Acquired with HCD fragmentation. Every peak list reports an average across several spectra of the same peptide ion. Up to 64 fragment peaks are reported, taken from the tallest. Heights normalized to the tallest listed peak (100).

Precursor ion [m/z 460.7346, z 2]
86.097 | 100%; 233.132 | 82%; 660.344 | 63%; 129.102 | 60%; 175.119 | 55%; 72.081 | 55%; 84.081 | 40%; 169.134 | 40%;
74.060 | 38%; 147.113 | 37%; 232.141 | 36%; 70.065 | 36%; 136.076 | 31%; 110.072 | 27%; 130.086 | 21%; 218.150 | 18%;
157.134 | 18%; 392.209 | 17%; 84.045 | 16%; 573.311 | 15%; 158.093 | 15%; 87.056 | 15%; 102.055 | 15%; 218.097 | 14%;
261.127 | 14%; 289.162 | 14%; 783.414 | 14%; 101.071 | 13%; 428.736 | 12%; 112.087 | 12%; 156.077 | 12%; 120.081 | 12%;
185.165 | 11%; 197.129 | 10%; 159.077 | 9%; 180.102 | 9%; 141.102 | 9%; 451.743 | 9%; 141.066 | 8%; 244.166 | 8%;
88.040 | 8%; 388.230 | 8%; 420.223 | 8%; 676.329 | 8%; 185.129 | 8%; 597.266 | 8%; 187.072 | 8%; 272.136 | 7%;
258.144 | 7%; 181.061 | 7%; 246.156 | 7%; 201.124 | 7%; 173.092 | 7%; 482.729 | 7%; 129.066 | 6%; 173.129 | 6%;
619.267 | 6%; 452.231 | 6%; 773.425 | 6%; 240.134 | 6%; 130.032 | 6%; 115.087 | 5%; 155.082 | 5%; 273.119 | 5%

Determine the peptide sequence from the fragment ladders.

The precursor has m/z 460.7346 and charge 2+, which gives a neutral mass of 919.455 Da.

y ladder as read from the C-terminus, with water plus a proton (19.018) as the base:
y1 175.119: +156.101 = R
y2 289.162: +114.043 = N
y3 388.230: +99.068 = V
y5 573.311: +185.081 = perhaps A + N, or G + Q (order unknown)
y6 660.344: +87.033 = S
y7 773.425: +113.081 = L/I
What is left from the last y ion to MH+: 147.04 = M(+15.99)

The steps fix M[Oxidation]LS<185.081>VNR, where a mass stands for residues that they leave open. Read L as L or I.

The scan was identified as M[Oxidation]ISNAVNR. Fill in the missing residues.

NA accounts for the 185.081 gap (calc. 185.080).
Its calculated mass is 919.455 Da, and the precursor gives 919.455.

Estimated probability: 99%
Marked peaks: 72.081 V immonium, 86.097 L/I immonium, 87.056 N immonium, 112.087 R-NH3 immonium, 158.093 y1-NH3, 175.119 y1, 197.129 b2-CH4SO, 233.132 a2, 261.127 b2, 272.136 y2-NH3, 273.119 internal SNA, 289.162 y2, 388.230 y3, 428.736 precursor-CH4SO^2, 573.311 y5, 660.344 y6, 773.425 y7